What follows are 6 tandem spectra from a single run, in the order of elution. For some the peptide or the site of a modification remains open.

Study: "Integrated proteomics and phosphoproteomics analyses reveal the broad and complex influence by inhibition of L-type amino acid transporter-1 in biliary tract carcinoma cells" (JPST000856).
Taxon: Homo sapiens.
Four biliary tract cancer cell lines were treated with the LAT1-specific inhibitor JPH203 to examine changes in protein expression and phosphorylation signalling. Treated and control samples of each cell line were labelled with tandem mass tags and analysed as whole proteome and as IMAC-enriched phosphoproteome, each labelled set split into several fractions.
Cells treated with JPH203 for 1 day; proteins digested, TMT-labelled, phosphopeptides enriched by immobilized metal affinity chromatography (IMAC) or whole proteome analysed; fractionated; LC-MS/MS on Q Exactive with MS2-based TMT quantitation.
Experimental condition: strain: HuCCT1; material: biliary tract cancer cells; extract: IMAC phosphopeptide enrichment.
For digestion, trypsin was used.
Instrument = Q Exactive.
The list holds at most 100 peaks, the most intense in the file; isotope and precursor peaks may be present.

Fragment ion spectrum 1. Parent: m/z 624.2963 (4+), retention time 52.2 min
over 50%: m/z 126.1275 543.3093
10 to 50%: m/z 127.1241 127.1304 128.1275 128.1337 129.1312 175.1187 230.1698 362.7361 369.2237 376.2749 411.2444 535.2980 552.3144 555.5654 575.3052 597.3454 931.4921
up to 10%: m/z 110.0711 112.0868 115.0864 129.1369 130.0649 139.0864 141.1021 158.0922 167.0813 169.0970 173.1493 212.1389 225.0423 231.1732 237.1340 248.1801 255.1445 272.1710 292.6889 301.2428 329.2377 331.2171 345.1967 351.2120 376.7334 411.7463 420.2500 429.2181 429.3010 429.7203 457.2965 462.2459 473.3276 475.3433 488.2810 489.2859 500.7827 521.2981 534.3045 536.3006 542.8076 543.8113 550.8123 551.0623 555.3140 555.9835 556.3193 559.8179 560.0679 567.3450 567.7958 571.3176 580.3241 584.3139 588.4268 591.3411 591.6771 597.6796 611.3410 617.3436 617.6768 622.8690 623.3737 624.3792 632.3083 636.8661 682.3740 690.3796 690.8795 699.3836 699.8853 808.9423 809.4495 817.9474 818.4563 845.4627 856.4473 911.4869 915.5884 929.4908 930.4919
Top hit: [+229.1629]-TPRPAS[+79.9663]PGPSLPARS[+79.9663]PS[+79.9663]PPR
Conf.: 80%
Runners-up: [+229.1629]-TPRPAS[+79.9663]PGPS[+79.9663]LPARS[+79.9663]PSPPR, probability 10%; [+229.1629]-TPRPAS[+79.9663]PGPS[+79.9663]LPARSPS[+79.9663]PPR, probability 5%
Fragment ions for the first candidate:
ion	m/z
immonium R-NH3	112.09
reporter	126.13
reporter	127.12
reporter	127.13
reporter	128.13
reporter	128.13
reporter	129.13
reporter	129.14
y1-NH3	158.09
y1	175.12
cleaved tag	230.17
cleaved tag 13C	231.17
y2-NH3	255.14
y2	272.17
b3^2	292.69
b1	331.22
y3-H2O	351.21
y3	369.22
b5^2	376.73
b6-H3PO4^2	411.24
b6-H3PO4^2 13C	411.75
b8-H3PO4^2	488.28
y5-H3PO4	535.30
y5-H3PO4 13C	536.30
b3-NH3	567.35
b10-H3PO4^2	580.32
b11-H3PO4^2	636.87

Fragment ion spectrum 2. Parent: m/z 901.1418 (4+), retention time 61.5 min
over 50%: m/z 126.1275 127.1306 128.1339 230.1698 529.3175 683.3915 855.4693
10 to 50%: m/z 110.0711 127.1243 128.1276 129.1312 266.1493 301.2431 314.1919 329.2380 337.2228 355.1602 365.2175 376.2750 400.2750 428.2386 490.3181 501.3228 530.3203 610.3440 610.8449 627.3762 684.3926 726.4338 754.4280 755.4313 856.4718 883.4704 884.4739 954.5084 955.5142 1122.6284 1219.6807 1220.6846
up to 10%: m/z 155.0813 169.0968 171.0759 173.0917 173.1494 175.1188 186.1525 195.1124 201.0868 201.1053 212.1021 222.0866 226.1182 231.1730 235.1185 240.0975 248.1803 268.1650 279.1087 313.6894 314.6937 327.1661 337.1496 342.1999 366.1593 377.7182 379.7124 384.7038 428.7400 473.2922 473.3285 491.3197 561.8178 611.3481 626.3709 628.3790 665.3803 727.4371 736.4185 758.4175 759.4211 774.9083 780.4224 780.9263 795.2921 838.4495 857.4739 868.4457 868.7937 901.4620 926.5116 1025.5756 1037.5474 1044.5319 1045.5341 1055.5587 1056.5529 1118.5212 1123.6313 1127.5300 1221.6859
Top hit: [+229.1629]-VAEPGAEATS[+79.9663]S[+79.9663]TGEES[+79.9663]GSEHPPAVPMHNK[+229.1629]
Conf.: 15%
Runners-up: [+229.1629]-VAEPGAEATS[+79.9663]S[+79.9663]TGEESGS[+79.9663]EHPPAVPMHNK[+229.1629], probability 10%; [+229.1629]-VAEPGAEATSS[+79.9663]TGEES[+79.9663]GS[+79.9663]EHPPAVPMHNK[+229.1629], probability 10%; [+229.1629]-VAEPGAEATS[+79.9663]S[+79.9663]T[+79.9663]GEESGSEHPPAVPMHNK[+229.1629], probability 10%; anything else, probability 55%
Fragment ions for the first candidate:
ion	m/z
immonium H	110.07
reporter	126.13
reporter	127.12
reporter	127.13
reporter	128.13
reporter	128.13
reporter	129.13
internal PG	155.08
internal PA	169.10
internal AT	173.09
internal PP	195.11
internal AE	201.09
internal PGA	226.12
cleaved tag	230.17
cleaved tag 13C	231.17
internal HP	235.12
internal PPA	266.15
internal PAV	268.17
a1	301.24
y3^2	314.19
y3^2 13C	314.69
b1	329.24
internal AEPG	355.16
internal PPAV	365.22
internal PMH	366.16
y1	376.28
y4^2	379.71
b2	400.28
y5^2	428.24
y5^2 13C	428.74
y2-NH3	473.29
y2	490.32
y2 13C	491.32
a3	501.32
b3	529.32
b3 13C	530.32
y8^2	561.82
y9^2	610.34
y9^2 13C	610.84
y9^2 13C2	611.35
b4	626.37
y3	627.38
y3 13C	628.38
b5-H2O	665.38
b5	683.39
b5 13C	684.39
a6	726.43
a6 13C	727.44
b6-H2O	736.42
b6	754.43
b6 13C	755.43
y4	758.42
y4 13C	759.42
y5-NH3	838.45
y5	855.47
y5 13C	856.47
y5 13C2	857.47
b7	883.47
b7 13C	884.47
a8	926.51
b8	954.51
b8 13C	955.51
y7	1025.58
b9-H2O	1037.55
b9	1055.56
b9 13C	1056.55
y8	1122.63
y8 13C	1123.63
y9	1219.68
y9 13C	1220.68
y9 13C2	1221.69

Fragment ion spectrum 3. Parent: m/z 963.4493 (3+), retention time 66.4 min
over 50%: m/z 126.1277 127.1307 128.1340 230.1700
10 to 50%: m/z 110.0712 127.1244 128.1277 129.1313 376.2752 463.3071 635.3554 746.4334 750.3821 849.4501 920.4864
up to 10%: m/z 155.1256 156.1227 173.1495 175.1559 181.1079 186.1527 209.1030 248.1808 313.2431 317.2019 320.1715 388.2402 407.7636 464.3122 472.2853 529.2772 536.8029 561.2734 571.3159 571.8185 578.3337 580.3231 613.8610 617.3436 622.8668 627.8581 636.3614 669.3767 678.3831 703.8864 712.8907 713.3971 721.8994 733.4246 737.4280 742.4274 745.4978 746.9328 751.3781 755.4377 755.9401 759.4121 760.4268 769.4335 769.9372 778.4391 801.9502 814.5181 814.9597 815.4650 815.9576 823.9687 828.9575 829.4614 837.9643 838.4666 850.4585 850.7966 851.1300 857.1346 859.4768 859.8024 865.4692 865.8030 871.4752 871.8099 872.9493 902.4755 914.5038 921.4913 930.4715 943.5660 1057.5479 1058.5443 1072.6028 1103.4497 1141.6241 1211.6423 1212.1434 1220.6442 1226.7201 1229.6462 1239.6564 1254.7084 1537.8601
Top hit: [+229.1629]-SAK[+229.1629]S[+79.9663]EESLT[+79.9663]S[+79.9663]LHAVDGDSK[+229.1629]
Conf.: 75%
Runners-up: [+229.1629]-SAK[+229.1629]S[+79.9663]EES[+79.9663]LTS[+79.9663]LHAVDGDSK[+229.1629], probability 15%
Fragment ions for the first candidate:
ion	m/z
immonium H	110.07
reporter	126.13
reporter	127.12
reporter	127.13
reporter	128.13
reporter	128.13
reporter	129.13
internal HA-CO	181.11
internal HA	209.10
cleaved tag	230.17
b1	317.20
y1	376.28
b2	388.24
b4-H3PO4^2	407.76
y2	463.31
y2 13C	464.31
b5-H3PO4^2	472.29
y8^2	529.28
b6-H3PO4^2	536.80
y3	578.33
b7-H3PO4^2	580.32
y4-H2O	617.34
y4	635.36
y4 13C	636.36
b3	745.50
y5	750.38
b4-H3PO4	814.52
y6	849.45
y6 13C	850.46
y7-H2O	902.48
y7	920.49
y7 13C	921.49
b5-H3PO4	943.57
y8	1057.55
y8 13C	1058.54
b6-H3PO4	1072.60
y10-H3PO4	1239.66

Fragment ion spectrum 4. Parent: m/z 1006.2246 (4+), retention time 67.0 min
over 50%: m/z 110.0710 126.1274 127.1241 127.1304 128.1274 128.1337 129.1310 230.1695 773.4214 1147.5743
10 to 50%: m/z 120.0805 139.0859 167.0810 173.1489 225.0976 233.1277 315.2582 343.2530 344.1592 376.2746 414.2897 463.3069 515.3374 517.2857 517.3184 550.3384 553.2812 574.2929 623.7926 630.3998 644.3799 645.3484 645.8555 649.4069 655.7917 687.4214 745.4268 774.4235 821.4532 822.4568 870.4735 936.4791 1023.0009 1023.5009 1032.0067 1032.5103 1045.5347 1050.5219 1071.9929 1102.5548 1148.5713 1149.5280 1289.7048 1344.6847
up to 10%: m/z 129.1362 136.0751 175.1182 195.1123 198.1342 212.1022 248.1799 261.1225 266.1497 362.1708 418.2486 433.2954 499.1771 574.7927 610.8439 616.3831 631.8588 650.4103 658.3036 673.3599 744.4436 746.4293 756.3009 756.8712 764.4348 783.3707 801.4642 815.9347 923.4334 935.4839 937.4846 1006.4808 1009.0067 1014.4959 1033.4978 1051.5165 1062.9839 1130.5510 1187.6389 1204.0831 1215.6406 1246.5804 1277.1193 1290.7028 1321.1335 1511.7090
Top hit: [+229.1629]-LATEEPPPRSPPESESEPY[+79.9663]TFSHPNN[+0.9840]GDVSSK[+229.1629]
Conf.: 90%
Runners-up: none in contention
Fragment ions:
ion	m/z
immonium H	110.07
immonium F	120.08
reporter	126.13
reporter	127.12
reporter	127.13
reporter	128.13
reporter	128.13
reporter	129.13
reporter	129.14
immonium Y	136.08
internal PP	195.11
internal PN	212.10
internal SH	225.10
cleaved tag	230.17
a1	315.26
b1	343.25
y1	376.27
b2	414.29
y2	463.31
internal PNN[+0.9840]GD	499.18
b3	515.34
y3	550.34
y9^2	574.29
y9^2 13C	574.79
b9^2	610.84
a4	616.38
b4	644.38
b10-H2O^2	645.35
b10-H2O^2 13C	645.86
y4	649.41
y4 13C	650.41
a5	745.43
a5 13C	746.43
y5	764.43
b5	773.42
b5 13C	774.42
b13^2	815.93
y6	821.45
y6 13C	822.46
b6	870.47
y7	936.48
y7 13C	937.48
b17-H2O^2	1023.00
b17-H2O^2 13C	1023.50
b17^2	1032.01
b17^2 13C	1032.51
y8-NH3	1033.50
y8	1050.52
y8 13C	1051.52
y9-NH3	1130.55
y9	1147.57
y9 13C	1148.57
b10-H2O	1289.70
b10-H2O 13C	1290.70

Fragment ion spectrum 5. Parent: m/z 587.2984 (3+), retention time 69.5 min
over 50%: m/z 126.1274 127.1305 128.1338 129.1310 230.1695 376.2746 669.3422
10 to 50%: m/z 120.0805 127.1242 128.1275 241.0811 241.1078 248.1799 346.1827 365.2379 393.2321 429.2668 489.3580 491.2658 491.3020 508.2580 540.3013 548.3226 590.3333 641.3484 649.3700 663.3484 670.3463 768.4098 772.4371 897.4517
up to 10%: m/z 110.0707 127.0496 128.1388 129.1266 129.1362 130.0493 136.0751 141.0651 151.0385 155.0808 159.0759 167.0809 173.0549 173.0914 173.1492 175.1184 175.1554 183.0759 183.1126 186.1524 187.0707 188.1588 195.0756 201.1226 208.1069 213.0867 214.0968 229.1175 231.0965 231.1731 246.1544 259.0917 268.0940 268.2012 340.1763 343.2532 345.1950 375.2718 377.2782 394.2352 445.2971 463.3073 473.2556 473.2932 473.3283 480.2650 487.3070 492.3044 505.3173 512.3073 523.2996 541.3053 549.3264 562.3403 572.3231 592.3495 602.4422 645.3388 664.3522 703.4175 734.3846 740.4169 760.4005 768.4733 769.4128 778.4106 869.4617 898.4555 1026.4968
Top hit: [+229.1629]-YFEVEEADGN[+0.9840]K[+229.1629]
Conf.: 99%
Runners-up: none in contention
Fragment ions:
ion	m/z
immonium F	120.08
reporter	126.13
reporter	127.12
reporter	127.13
reporter	128.13
reporter	128.13
reporter	128.14
reporter	129.13
reporter	129.13
reporter	129.14
immonium Y	136.08
internal AD-CO	159.08
internal DG	173.05
internal AD	187.07
internal EV-CO	201.12
internal EV	229.12
cleaved tag	230.17
internal EE-CO	231.10
cleaved tag 13C	231.17
internal EE-H2O	241.08
y2^2	246.15
internal EE	259.09
a1	365.24
y1	376.27
y1 13C	377.28
b1	393.23
b1 13C	394.24
y2-H2O	473.29
y2	491.30
y2 13C	492.30
a2	512.31
b2	540.30
b2 13C	541.31
y3	548.32
y3 13C	549.33
a3	641.35
y4-H2O	645.34
y4	663.35
y4 13C	664.35
b3	669.34
b3 13C	670.35
y5	734.38
a4	740.42
b4	768.41
b4 13C	769.41
a5	869.46
b5	897.45
b5 13C	898.46
b6	1026.50

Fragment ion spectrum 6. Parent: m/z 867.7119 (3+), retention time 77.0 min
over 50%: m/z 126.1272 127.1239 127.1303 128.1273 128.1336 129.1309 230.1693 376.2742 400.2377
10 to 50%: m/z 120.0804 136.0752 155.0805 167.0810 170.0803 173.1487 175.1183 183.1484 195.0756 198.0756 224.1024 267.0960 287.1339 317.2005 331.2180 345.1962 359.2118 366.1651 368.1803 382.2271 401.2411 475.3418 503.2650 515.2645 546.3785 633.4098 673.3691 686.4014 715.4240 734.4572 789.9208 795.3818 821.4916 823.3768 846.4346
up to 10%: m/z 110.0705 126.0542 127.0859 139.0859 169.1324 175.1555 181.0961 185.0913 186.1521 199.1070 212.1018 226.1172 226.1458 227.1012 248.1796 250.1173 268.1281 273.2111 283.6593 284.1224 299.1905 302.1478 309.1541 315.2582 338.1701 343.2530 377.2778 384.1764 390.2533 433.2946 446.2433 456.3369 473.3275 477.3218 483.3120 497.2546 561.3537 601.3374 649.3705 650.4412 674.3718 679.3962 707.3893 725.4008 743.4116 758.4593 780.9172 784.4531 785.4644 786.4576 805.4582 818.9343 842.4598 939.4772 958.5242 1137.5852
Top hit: [+229.1629]-ESS[+79.9663]PLYS[+79.9663]PTFS[+79.9663]DSTSAVK[+229.1629]
Conf.: 65%
Runners-up: [+229.1629]-ESS[+79.9663]PLYS[+79.9663]PT[+79.9663]FSDSTSAVK[+229.1629], probability 10%; [+229.1629]-ESS[+79.9663]PLY[+79.9663]SPTFS[+79.9663]DSTSAVK[+229.1629], probability 5%; anything else, probability 20%
Fragment ions for the first candidate:
ion	m/z
immonium F	120.08
reporter	126.13
reporter	127.12
reporter	127.13
reporter	128.13
reporter	128.13
reporter	129.13
immonium Y	136.08
cleaved tag	230.17
a1	331.22
b1	359.21
y1	376.27
y1 13C	377.28
b2	446.24
y2	475.34
b3-H3PO4	515.26
y3	546.38
y4	633.41
b5-H3PO4	725.40
y5	734.46
a5	795.38
y6	821.49
b5	823.38